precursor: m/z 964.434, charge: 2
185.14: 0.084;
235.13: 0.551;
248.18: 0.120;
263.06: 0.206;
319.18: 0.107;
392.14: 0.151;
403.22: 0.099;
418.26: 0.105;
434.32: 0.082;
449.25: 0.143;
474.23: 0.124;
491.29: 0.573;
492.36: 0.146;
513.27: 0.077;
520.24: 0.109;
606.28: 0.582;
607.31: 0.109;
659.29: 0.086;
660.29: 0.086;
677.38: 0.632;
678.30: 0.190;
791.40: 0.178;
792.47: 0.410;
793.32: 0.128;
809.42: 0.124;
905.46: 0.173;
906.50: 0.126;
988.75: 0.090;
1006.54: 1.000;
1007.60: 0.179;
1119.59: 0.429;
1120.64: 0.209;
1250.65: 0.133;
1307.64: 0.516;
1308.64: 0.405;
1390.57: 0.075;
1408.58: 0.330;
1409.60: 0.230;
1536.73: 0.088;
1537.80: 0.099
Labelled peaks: y2 +TK (248.18) | y3 +A (319.18) | y4 +D (434.32) | y5 +G (491.29) | y6 +N[+0.9840] (606.28) | y7 +A (677.38) | y8 +D (792.47) | y9 +I (905.46) | y10 +T (1006.54) | y11 +I (1119.59) | y12 +M (1250.65) | y13 +G (1307.64) | y14 +T (1408.58) | y16 +GA (1536.73) | b2 +DF (263.06) | b3 +E (392.14) | b4 +G (449.25) | b5 +A (520.24) | b7 +TG (678.30) | b8 +M (809.42) | y5-NH3 (474.23) | y7-H2O (659.29) | y14-H2O (1390.57) | b8-H2O (791.40) | a2 (235.13) | b7-H2O or y7-NH3 (660.29) | y5 iso1 (492.36) | y6 iso1 (607.31) | y8 iso1 (793.32) | y9 iso1 (906.50) | y10 iso1 (1007.60) | y11 iso1 (1120.64) | y13 iso1 (1308.64) | y14 iso1 (1409.60) | y16 iso1 (1537.80)
Assignment: DFEGATGMITIDAN[+0.9840]GDATK (95%)
PTMs: deamidation on N14 | Calculated monoisotopic mass: 1926.8517 Da | Share of listed intensity explained: 95% | Cleavages seen: 16 of 18 | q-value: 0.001 | Measured neutral mass: 1926.853 Da

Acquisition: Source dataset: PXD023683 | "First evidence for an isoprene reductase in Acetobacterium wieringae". Experimental condition: organism: enrichment culture (Acetobacterium wieringae and Comamonas sp.); material: cells; medium: H2/bicarbonate minimal medium; treatment: no isoprene; time: 10 days. The enzyme used for digestion was trypsin. Instrument: Orbitrap Fusion Lumos; fragmentation: HCD. Fragment m/z values are accurate only to about 0.5.